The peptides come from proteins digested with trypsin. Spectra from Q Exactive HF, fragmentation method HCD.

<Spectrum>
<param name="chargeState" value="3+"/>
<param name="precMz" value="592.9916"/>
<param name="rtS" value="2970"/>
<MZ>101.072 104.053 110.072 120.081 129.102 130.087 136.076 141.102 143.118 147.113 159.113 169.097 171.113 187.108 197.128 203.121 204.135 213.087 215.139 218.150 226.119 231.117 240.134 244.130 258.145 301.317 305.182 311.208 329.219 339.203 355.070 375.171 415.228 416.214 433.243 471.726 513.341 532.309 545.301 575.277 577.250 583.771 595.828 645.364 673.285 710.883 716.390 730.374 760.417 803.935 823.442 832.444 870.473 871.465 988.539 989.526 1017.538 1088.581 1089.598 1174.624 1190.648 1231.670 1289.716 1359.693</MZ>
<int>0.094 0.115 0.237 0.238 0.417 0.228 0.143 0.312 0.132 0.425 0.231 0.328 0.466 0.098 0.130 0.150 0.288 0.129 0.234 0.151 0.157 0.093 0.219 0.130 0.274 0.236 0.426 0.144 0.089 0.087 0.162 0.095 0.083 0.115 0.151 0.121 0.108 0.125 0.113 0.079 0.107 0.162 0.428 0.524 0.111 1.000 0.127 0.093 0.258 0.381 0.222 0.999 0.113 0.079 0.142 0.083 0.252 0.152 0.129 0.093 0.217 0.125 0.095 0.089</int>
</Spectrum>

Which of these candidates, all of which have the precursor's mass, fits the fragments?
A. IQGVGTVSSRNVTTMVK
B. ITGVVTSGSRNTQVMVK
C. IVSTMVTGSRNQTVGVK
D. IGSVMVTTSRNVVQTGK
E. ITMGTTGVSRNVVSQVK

Option D: IGSVMVTTSRNVVQTGK.

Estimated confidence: 99%
Peaks accounted for: [(710.883, "y13(2+)"), (832.444, "y16(2+)"), (645.364, "y12(2+)"), (171.113, "b2"), (595.828, "y11(2+)"), (305.182, "y3"), (147.113, "y1"), (129.102, "y1-H2O"), (803.935, "y15(2+)"), (204.135, "y2"), (258.145, "b3"), (760.417, "y14(2+)"), (130.087, "y1-NH3"), (823.442, "y16-H2O(2+)"), (240.134, "b3-H2O"), (1190.648, "y11"), (226.119, "int(GSV-H2O)"), (433.243, "y4"), (203.121, "int(VM-CO)"), (143.118, "a2"), (244.130, "int(GSV)"), (1089.598, "y10"), (532.309, "y5"), (104.053, "M immonium"), (416.214, "y4-NH3"), (545.301, "y10(2+)"), (187.108, "y2-NH3"), (1289.716, "y12"), (375.171, "int(GSVM)"), (101.072, "Q immonium"), (231.117, "int(VM)"), (339.203, "b4-H2O"), (415.228, "y4-H2O")]